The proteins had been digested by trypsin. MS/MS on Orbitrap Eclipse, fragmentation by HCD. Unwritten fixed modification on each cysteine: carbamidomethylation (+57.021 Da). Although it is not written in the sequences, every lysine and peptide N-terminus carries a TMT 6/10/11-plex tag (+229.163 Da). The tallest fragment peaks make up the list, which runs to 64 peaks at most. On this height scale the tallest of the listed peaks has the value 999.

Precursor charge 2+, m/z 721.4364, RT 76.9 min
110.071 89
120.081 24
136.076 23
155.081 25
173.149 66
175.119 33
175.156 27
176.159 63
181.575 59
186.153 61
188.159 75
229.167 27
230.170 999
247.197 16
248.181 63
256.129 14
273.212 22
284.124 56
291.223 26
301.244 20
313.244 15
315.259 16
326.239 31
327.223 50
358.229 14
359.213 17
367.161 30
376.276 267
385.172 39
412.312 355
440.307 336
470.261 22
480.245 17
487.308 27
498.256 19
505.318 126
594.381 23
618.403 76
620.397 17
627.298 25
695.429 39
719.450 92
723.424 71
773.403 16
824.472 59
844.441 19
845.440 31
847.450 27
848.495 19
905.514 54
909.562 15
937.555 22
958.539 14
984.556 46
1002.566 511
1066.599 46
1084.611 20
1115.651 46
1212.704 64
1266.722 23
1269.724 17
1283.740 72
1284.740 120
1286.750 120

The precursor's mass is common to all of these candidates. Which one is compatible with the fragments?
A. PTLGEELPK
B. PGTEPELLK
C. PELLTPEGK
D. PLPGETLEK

PLPGETLEK, choice D. A count of matched b and y ions gives 5 for A, 4 for B, 4 for C and 15 for D.

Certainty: firm, 99%
Matched peaks: 230.170: cleaved tag | 1002.566: y7 | 412.312: a2 | 440.307: b2 | 376.276: y1 | 505.318: y2 | 719.450: y4 | 618.403: y3 | 723.424: b5 | 824.472: b6 | 284.124: int. PGE | 905.514: y6 | 327.223: b1 | 1115.651: y8 | 984.556: y7-H2O | 1066.599: b8 | 385.172: int. PGET | 695.429: a5 | 487.308: y2-H2O | 627.298: int. PGETLE | 155.081: int. PG | 594.381: b4 | 937.555: b7 | 848.495: y5 | 498.256: int. PGETL | 909.562: a7